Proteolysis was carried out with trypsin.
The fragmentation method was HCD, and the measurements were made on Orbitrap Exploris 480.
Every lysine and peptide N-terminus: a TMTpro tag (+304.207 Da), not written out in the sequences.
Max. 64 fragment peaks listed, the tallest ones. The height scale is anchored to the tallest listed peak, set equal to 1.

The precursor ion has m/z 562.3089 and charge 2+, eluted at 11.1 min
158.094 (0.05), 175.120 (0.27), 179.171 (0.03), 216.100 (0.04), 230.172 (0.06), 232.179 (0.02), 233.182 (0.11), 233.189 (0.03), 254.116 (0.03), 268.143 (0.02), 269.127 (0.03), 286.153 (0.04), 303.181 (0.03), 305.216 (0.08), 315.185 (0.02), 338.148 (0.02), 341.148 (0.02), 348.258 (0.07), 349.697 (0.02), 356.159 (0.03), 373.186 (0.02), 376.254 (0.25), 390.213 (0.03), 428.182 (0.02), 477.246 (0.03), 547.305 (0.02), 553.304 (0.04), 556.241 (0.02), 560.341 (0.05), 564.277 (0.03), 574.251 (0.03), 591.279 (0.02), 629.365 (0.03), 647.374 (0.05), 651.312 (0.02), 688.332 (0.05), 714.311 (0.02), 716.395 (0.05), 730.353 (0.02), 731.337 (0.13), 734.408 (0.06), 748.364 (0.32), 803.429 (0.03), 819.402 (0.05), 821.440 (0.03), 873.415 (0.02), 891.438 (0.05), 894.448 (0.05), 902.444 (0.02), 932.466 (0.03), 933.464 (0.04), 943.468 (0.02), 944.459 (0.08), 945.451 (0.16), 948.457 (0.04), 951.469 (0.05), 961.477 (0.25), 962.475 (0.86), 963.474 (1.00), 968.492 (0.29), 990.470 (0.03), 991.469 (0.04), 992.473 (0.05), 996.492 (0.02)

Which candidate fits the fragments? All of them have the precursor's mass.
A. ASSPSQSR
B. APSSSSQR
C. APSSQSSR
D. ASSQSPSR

Answer: B
A count of matched b and y ions gives 7 for A, 12 for B, 8 for C and 3 for D.

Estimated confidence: 99%
Labelled peaks: 175.120 [y1], 303.181 [y2], 390.213 [y3], 477.246 [y4], 564.277 [y5], 651.312 [y6], 748.364 [y7], 376.254 [b1], 560.341 [b3], 647.374 [b4], 734.408 [b5], 821.440 [b6], 158.094 [y1-NH3], 286.153 [y2-NH3], 373.186 [y3-NH3], 730.353 [y7-H2O], 731.337 [y7-NH3], 629.365 [b4-H2O], 716.395 [b5-H2O], 803.429 [b6-H2O], 932.466 [b7-NH3], 348.258 [a1], 553.304 [precursor-H2O++], 574.251 [int. PSSSSQ], 305.216 [intact tag]